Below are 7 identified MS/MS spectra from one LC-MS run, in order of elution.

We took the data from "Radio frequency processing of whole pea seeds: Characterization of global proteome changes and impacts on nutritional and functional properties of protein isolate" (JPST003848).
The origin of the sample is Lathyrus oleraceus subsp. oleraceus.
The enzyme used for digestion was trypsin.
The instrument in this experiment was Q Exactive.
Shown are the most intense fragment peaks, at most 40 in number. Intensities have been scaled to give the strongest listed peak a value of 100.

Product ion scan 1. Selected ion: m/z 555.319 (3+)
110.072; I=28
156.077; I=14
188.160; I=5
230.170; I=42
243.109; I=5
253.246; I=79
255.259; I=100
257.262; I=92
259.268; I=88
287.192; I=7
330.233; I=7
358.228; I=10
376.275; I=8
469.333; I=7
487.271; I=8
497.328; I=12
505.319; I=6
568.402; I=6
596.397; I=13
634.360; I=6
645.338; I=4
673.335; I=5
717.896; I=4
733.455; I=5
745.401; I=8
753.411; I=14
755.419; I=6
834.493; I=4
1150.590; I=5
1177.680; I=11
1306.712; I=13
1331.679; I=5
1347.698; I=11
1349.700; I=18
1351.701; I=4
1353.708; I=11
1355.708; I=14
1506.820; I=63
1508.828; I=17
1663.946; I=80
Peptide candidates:
#1 [TMT6plex]-QEGEK[TMT6plex]EEK[TMT6plex] (0.90)
Mods: a TMT 6/10/11-plex tag on the N-terminus, a TMT 6/10/11-plex tag on K5 and a TMT 6/10/11-plex tag on K8; Explained intensity: 22%; Backbone bonds with an ion: 6 of 7
Annotation: 230.170 -> tag ion | 330.233 -> a1+ | 358.228 -> b1+ | 376.275 -> y1+ | 487.271 -> b2+ | 505.319 -> y2+ | 634.360 -> y3+ | 645.338 -> a4+ | 673.335 -> b4+ | 1177.680 -> y6+ | 1663.946 -> prec+

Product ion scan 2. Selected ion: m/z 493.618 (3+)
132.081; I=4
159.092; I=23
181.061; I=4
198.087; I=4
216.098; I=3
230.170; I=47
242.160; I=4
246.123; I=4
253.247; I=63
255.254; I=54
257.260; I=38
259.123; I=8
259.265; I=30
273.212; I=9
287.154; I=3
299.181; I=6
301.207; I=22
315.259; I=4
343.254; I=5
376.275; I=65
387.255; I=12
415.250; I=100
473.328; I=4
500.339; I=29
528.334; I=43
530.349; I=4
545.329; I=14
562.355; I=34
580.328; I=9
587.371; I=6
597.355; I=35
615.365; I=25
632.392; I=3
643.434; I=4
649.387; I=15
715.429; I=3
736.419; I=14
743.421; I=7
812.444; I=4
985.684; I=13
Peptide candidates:
#1 [TMT6plex]-ANLSQSSWK[TMT6plex] (0.99)
Mods: a TMT 6/10/11-plex tag on the N-terminus and a TMT 6/10/11-plex tag on K9; Explained intensity: 66%; Backbone bonds with an ion: 8 of 8
Annotation: 159.092 -> immonium W | 198.087 -> int SQ-H2O | 216.098 -> int SQ | 230.170 -> tag ion | 273.212 -> a1+ | 301.207 -> b1+ | 376.275 -> y1+ | 387.255 -> a2+ | 415.250 -> b2+ | 500.339 -> a3+ | 528.334 -> b3+ | 545.329 -> y2-NH3+ | 562.355 -> y2+ | 587.371 -> a4+ | 597.355 -> b4-H2O+ | 615.365 -> b4+ | 649.387 -> y3+ | 715.429 -> a5+ | 736.419 -> y4+ | 743.421 -> b5+ | 812.444 -> b6-H2O+

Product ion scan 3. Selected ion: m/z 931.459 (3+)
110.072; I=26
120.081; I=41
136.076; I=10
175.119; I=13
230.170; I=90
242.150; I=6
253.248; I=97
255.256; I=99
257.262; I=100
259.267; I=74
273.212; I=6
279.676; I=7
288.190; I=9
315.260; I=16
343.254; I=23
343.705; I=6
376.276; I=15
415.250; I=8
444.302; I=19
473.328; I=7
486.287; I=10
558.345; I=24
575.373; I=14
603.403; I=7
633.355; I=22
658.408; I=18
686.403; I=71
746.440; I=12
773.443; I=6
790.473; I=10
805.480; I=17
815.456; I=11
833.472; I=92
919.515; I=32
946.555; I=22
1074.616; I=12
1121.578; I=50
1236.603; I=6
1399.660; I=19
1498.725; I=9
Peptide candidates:
#1 [+229.1629]-LTNQFLQC[+45.9877]AVYDSDESNK[+229.1629]GR (0.90)
Annotation: 120.081 -> immonium F | 136.076 -> immonium Y | 175.119 -> y1+ | 230.170 -> tag ion | 242.150 -> int LQ | 315.260 -> a1+ | 343.254 -> b1+ | 444.302 -> b2+ | 558.345 -> b3+ | 658.408 -> a4+ | 686.403 -> b4+ | 773.443 -> y5-NH3+ | 790.473 -> y5+ | 805.480 -> a5+ | 815.456 -> b5-H2O+ | 833.472 -> b5+ | 919.515 -> y6+ | 946.555 -> b6+ | 1074.616 -> b7+ | 1121.578 -> y8+ | 1236.603 -> y9+ | 1399.660 -> y10+ | 1498.725 -> y11+

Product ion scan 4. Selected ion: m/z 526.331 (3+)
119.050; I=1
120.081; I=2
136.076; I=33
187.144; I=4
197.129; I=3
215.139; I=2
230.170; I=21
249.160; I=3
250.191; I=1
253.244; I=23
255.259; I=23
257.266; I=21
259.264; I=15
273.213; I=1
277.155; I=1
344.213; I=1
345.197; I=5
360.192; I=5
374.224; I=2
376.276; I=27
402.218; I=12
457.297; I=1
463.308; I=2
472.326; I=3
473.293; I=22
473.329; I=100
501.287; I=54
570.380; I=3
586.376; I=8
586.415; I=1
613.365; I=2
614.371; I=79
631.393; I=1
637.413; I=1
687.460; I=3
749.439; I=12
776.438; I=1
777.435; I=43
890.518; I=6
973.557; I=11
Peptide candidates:
#1 [TMT6plex]-DGVLYITIPK[TMT6plex] (0.99)
Mods: a TMT 6/10/11-plex tag on the N-terminus and a TMT 6/10/11-plex tag on K10; Explained intensity: 81%; Backbone bonds with an ion: 9 of 9
Annotation: 136.076 -> immonium Y | 187.144 -> int IT-CO | 197.129 -> int IT-H2O | 215.139 -> int IT | 230.170 -> tag ion | 249.160 -> int LY-CO | 277.155 -> int LY | 345.197 -> b1+ | 374.224 -> a2+ | 376.276 -> y1+ | 402.218 -> b2+ | 473.293 -> a3+ | 473.329 -> y2+ | 501.287 -> b3+ | 586.376 -> a4+ | 586.415 -> y3+ | 614.371 -> b4+ | 687.460 -> y4+ | 749.439 -> a5+ | 777.435 -> b5+ | 890.518 -> b6+ | 973.557 -> b7-H2O+

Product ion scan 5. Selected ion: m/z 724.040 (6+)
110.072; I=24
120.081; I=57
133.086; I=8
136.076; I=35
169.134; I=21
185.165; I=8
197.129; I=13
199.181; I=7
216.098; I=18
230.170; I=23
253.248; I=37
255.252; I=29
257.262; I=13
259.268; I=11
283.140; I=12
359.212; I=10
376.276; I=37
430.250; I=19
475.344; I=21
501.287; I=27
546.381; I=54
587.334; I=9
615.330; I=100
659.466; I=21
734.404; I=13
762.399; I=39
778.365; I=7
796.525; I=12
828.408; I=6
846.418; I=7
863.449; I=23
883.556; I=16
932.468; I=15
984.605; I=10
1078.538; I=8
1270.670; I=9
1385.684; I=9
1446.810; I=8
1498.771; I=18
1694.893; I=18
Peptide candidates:
#1 [+229.1629]-DAANFTSQVIIM[+15.9949]NHPGQIGNGYAPVLDC[+45.9877]HTSHIAVK[+229.1629] (0.90)
Annotation: 110.072 -> immonium H | 120.081 -> immonium F | 136.076 -> immonium Y | 169.134 -> int PV-CO | 197.129 -> int PV | 216.098 -> int SQ | 230.170 -> tag ion | 283.140 -> int PGQ | 376.276 -> y1+ | 475.344 -> y2+ | 546.381 -> y3+ | 659.466 -> y4+ | 796.525 -> y5+ | 883.556 -> y6+ | 984.605 -> y7+ | 1270.670 -> y9+ | 1385.684 -> y10+ | 1498.771 -> y11+ | 1694.893 -> y13+

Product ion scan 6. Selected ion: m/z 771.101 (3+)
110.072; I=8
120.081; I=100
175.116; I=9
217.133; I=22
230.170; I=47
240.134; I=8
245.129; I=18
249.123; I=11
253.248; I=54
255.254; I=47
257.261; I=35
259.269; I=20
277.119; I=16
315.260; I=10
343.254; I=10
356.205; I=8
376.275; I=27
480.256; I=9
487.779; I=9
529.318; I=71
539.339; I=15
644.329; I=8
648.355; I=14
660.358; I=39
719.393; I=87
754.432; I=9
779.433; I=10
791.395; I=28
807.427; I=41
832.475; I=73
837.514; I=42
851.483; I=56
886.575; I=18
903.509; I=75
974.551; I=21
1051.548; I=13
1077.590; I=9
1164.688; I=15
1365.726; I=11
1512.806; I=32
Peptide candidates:
#1 [TMT6plex]-EAAFALAALMEIPSQYK[TMT6plex] (0.99)
Mods: a TMT 6/10/11-plex tag on the N-terminus and a TMT 6/10/11-plex tag on K17; Explained intensity: 49%; Backbone bonds with an ion: 9 of 16
Annotation: 120.081 -> immonium F | 230.170 -> tag ion | 376.275 -> y1+ | 539.339 -> y2+ | 648.355 -> b4+ | 660.358 -> y9-H2O++ | 719.393 -> b5+ | 754.432 -> y4+ | 832.475 -> b6+ | 851.483 -> y5+ | 903.509 -> b7+ | 974.551 -> b8+

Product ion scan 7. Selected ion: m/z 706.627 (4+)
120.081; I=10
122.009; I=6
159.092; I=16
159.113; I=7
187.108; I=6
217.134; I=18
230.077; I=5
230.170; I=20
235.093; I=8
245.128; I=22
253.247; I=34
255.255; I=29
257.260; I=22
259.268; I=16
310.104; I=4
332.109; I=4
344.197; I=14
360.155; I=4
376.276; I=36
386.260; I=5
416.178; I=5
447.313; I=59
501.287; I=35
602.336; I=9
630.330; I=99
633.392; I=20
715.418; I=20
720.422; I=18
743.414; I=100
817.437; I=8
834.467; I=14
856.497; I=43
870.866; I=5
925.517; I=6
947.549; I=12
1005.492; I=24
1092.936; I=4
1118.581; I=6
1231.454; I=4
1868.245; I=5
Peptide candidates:
#1 [+229.1629]-GVDEIIC[+45.9877]ISVNDPFVLNSWAK[+229.1629] (0.90)
Annotation: 120.081 -> immonium F | 159.092 -> immonium W | 159.113 -> int SV-CO | 187.108 -> int SV | 217.134 -> int PF-CO | 230.077 -> int ND | 230.170 -> tag ion | 245.128 -> int PF | 344.197 -> int PFV | 360.155 -> int DPF | 376.276 -> y1+ | 386.260 -> b2+ | 416.178 -> int SVND | 447.313 -> y2+ | 501.287 -> b3+ | 602.336 -> a4+ | 630.330 -> b4+ | 633.392 -> y3+ | 715.418 -> a5+ | 720.422 -> y4+ | 743.414 -> b5+ | 817.437 -> y5-NH3+ | 834.467 -> y5+ | 856.497 -> b6+ | 947.549 -> y6+ | 1005.492 -> b7+ | 1118.581 -> b8+